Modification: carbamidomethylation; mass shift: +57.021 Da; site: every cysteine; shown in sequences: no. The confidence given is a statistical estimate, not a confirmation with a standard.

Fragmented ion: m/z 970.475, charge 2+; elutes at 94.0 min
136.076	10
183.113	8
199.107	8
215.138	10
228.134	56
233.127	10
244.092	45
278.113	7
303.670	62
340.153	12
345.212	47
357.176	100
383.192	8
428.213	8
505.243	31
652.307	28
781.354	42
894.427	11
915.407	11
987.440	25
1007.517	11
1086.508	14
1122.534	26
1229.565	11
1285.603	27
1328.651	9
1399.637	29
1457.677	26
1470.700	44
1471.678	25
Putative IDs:
  INEIANYDIIEFCPTK, 0.99
PTMs: only the fixed ones; Chemical formula: C87H134N20O28S; Cleavages seen: 12 of 15; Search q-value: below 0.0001; Protein match: YCII-related domain-containing protein (IGS65_007410, A0AAX1K2D1); Observed mass: 1938.935 Da; Order not fixed by the main ion series: I1-N2, P14-K16
Assigned peaks: 357.18 b3 | 228.13 b2 | 345.21 y3 | 244.09 internal NE | 1470.70 y12 | 781.35 y6 | 505.24 y4 | 1399.64 y11 | 652.31 y5 | 1285.60 y10 | 1122.53 y9 | 340.15 b3-NH3 | 1007.52 y8 | 894.43 y7 | 915.41 b8-H2O | 136.08 Y immonium | 199.11 internal PT | 428.21 internal NEIA | 278.11 internal NY

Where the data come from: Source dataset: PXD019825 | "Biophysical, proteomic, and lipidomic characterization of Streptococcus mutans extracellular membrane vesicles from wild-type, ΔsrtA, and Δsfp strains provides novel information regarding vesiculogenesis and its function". Species: Streptococcus mutans serotype C. Conditions of this sample: material: cytoplasmic membrane; medium: Terleckyj defined medium; genotype: wild type. Protein digestion was performed with trypsin. For these measurements the instrument was Q Exactive HF.